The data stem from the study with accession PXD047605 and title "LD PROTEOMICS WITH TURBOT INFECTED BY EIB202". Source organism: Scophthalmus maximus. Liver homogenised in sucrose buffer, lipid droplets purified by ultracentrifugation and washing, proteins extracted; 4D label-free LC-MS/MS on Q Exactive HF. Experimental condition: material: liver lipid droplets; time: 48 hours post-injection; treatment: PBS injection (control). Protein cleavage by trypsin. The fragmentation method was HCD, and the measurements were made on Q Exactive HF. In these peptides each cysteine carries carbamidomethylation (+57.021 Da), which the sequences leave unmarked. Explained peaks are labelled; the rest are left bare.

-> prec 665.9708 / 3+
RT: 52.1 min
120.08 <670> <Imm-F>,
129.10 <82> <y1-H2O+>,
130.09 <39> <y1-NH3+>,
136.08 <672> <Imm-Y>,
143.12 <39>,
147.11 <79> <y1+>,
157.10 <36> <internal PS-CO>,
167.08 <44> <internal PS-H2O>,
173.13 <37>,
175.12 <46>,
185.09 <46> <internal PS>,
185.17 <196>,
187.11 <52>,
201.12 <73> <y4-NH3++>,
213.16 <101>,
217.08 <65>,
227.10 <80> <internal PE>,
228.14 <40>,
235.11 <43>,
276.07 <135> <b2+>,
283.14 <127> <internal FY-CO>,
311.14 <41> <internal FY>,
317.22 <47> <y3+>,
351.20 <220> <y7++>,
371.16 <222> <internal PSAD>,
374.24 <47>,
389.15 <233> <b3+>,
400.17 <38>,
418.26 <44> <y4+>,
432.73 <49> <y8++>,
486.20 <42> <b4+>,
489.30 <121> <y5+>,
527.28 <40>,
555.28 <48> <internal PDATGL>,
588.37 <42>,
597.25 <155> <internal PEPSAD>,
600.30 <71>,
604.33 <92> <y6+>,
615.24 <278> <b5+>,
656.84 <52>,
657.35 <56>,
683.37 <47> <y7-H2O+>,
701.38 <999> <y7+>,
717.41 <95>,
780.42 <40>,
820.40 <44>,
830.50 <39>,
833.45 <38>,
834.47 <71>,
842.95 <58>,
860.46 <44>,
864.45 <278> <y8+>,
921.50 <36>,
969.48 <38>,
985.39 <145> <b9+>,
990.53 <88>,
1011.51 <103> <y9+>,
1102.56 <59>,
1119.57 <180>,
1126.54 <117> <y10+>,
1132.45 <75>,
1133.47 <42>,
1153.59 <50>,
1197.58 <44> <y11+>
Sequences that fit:
* CDLPEPSADFYPDATGLK - 0.99
PTMs: only the fixed ones; Theoretical neutral mass: 1994.8932 Da; Mass error: -1.3 ppm; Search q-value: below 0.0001; Observed mass: 1994.891 Da